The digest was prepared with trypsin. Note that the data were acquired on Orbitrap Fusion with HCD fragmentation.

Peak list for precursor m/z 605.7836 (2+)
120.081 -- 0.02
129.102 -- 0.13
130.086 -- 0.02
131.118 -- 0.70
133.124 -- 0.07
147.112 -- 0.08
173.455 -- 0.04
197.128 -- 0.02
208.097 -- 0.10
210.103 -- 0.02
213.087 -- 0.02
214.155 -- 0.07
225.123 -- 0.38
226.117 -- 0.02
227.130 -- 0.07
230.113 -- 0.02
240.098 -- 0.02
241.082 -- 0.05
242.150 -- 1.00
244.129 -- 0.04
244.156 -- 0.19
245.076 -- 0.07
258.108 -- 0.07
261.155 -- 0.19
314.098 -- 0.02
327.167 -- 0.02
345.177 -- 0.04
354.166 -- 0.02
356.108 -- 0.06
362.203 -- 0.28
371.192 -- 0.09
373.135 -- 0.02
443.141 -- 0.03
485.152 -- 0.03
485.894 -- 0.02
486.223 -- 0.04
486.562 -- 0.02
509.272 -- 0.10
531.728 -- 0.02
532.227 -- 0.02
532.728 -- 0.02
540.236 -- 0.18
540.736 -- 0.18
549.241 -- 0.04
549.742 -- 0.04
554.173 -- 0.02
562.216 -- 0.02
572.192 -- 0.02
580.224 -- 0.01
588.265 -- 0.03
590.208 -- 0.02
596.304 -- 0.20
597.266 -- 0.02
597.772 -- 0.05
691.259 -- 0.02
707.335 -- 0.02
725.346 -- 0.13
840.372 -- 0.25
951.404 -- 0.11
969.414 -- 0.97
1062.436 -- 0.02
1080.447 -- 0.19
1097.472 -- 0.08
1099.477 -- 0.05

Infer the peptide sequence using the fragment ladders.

A precursor at m/z 605.7836 with charge 2+ means a neutral mass of 1209.553 Da.

The y ions, taken from the C-terminus, build up from water plus a proton (19.018):
y1 147.112: +128.094 = K
y2 261.155: +114.043 = N
y3 362.203: +101.048 = T
y4 509.272: +147.069 = F
y5 596.304: +87.032 = S
y6 725.346: +129.042 = E
y7 840.372: +115.026 = D
y8 969.414: +129.042 = E
y9 1097.472: +128.058 = Q
MH+ exceeds the last y ion by 113.09, corresponding to L/I

The b-ion series, read from the N-terminus, with a start of 1.007 (one proton):
b2 242.150: +241.143 = a gap consistent with L/I + Q
b3 371.192: +129.042 = E
b4 486.223: +115.031 = D

Peptide match LQEDESFTNK; calc. mass 1209.551 Da. These steps cannot tell L from I.

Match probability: 0.99
Assigned peaks: 242.150 b2; 969.414 y8; 225.123 b2-NH3; 362.203 y3; 840.372 y7; 596.304 y5; 261.155 y2; 1080.447 y9-NH3; 540.736 y9-H2O++ isotope; 540.236 y9-H2O++; 725.346 y6; 129.102 y1-H2O; 951.404 y8-H2O; 509.272 y4; 371.192 b3; 147.112 y1; 1097.472 y9; 258.108 internal QE; 214.155 a2; 245.076 internal ED; 549.742 y9++ isotope; 549.241 y9++; 244.129 y2-NH3; 345.177 y3-NH3; 486.223 b4; 230.113 internal QE-CO; 354.166 b3-NH3; 130.086 y1-NH3; 120.081 imm. F; 597.266 precursor-NH3++; 707.335 y6-H2O; 373.135 internal QED; 240.098 internal QE-H2O